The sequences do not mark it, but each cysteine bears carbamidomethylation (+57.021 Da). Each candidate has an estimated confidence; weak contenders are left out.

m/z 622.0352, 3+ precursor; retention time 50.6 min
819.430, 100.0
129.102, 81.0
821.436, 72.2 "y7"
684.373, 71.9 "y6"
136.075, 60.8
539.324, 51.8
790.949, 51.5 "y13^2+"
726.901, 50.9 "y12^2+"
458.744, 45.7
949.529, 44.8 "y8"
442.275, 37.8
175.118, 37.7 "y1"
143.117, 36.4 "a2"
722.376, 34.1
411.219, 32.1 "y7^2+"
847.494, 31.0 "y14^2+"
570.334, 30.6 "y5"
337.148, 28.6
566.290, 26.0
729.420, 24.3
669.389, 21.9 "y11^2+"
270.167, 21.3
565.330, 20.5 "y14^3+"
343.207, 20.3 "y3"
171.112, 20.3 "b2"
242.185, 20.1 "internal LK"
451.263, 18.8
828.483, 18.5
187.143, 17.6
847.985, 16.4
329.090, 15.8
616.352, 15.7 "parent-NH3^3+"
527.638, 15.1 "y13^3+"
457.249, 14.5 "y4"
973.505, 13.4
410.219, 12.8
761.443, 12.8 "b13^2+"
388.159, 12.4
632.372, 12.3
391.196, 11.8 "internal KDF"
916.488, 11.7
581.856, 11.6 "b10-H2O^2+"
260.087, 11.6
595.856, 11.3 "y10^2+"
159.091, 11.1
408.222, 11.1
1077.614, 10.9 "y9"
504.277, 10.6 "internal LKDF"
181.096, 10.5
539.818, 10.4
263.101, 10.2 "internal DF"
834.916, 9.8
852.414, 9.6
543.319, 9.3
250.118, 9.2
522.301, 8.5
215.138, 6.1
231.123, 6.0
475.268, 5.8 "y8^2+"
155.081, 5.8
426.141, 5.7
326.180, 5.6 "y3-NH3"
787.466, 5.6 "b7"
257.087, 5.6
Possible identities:
1. GLLKDFLKKHNLNPAR | 99%
Modified residues: none
Chemical formula: C85H142N26O21
Calculated monoisotopic mass: 1863.0843 Da
Intensity explained: 47%
Bond coverage: 13 of 15
Measured neutral mass: 1863.084 Da
Order taken from the database: G1-L2, P14-A15

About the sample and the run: Species sampled: Homo sapiens. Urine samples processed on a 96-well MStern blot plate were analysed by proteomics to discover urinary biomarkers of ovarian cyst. Recorded for this sample: material: urine; method: MStern blot, Q Exactive, 75 min gradient, DDA. The protease here was trypsin. Fragmentation: HCD.